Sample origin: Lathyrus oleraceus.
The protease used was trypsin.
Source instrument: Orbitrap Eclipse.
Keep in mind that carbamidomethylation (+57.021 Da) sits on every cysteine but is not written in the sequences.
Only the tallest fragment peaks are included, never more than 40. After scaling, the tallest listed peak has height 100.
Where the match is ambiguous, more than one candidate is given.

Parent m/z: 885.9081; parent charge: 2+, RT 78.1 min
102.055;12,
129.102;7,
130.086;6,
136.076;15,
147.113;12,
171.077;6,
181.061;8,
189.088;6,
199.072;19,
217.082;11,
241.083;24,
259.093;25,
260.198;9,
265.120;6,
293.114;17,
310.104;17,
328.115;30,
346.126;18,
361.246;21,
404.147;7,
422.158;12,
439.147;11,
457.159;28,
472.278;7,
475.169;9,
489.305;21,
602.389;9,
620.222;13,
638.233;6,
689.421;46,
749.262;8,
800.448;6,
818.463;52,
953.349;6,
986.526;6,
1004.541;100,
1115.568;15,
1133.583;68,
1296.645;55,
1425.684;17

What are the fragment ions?
a(1): 102.055
y(1)-H2O: 129.102
y(1)-NH3: 130.086
immonium Y: 136.076
y(1): 147.113
a(2): 189.088
b(2)-H2O: 199.072
b(2): 217.082
int. EE-H2O: 241.083
int. EE: 259.093
y(2): 260.198
int. EY-CO: 265.120
int. EY: 293.114
b(3)-H2O: 328.115
b(3): 346.126
y(3): 361.246
int. EEY-H2O: 404.147
int. EEY: 422.158
b(4)-H2O: 457.159
y(4)-NH3: 472.278
b(4): 475.169
y(4): 489.305
y(5): 602.389
b(5)-H2O: 620.222
b(5): 638.233
y(6): 689.421
b(6)-H2O: 749.262
y(7)-H2O: 800.448
y(7): 818.463
b(7): 953.349
y(8)-H2O: 986.526
y(8): 1004.541
y(9)-H2O: 1115.568
y(9): 1133.583
y(10): 1296.645
y(11): 1425.684

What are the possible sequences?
{"ESEEYEWESLQTLK": 0.99}

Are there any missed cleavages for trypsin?
No site was missed.

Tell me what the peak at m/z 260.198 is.
That's y(2) at m/z 260.198, in other words the last 2 residues (LK), charge 1+.